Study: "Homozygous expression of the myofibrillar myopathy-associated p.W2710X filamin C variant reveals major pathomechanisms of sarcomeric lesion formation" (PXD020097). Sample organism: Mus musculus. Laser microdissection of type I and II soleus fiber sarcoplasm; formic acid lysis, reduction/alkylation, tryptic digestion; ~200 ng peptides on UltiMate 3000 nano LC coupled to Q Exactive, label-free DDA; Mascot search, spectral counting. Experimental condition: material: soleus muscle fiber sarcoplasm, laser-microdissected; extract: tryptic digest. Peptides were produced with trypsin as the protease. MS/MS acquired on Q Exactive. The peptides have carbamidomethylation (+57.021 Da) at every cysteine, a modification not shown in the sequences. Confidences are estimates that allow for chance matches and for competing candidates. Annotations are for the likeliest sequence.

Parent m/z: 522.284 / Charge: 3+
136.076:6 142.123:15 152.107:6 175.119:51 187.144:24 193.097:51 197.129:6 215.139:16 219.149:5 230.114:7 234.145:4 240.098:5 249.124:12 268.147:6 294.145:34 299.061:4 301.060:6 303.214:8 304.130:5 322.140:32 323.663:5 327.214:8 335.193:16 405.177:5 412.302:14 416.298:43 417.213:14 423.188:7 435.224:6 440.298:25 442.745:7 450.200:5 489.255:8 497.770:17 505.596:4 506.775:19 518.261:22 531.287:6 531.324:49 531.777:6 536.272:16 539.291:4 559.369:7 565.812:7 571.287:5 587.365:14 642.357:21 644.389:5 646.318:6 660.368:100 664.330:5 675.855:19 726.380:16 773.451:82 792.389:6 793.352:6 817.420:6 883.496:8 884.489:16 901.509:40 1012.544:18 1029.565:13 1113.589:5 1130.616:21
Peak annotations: -
Candidate sequences: none found